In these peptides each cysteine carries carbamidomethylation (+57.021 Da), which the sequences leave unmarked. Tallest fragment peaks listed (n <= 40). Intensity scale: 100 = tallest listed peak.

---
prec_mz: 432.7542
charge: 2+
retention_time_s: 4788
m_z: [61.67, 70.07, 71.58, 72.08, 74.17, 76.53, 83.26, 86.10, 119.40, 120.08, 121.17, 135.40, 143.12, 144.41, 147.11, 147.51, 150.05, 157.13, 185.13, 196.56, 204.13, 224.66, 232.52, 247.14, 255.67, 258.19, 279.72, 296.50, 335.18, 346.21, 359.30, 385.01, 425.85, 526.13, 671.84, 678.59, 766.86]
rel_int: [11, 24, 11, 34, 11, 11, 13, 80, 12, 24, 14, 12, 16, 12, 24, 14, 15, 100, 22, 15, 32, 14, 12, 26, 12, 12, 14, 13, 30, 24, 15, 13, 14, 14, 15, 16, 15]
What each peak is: 72.08 [immonium V] | 86.10 [immonium L/I] | 120.08 [immonium F] | 147.11 [y(1)+] | 157.13 [a(2)+] | 185.13 [b(2)+] | 204.13 [y(2)+] | 247.14 [int(VF)] | 335.18 [y(3)+] | 346.21 [int(VFV)]
Candidate: ALVFVMGK
Confidence: probable
Modifications: none | Cleavages seen: 4 of 7 | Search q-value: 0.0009 | Source protein: Profilin (pfn2, A0A671Z4F9) | Position in protein: 108-115 | Neutral mass: 863.494 Da

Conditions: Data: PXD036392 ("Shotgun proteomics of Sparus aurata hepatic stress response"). Organism(s): Sparus aurata. The sample: material: liver; trial: overcrowding; time: 54 days. Protease used: trypsin. The instrument in this experiment was Q Exactive.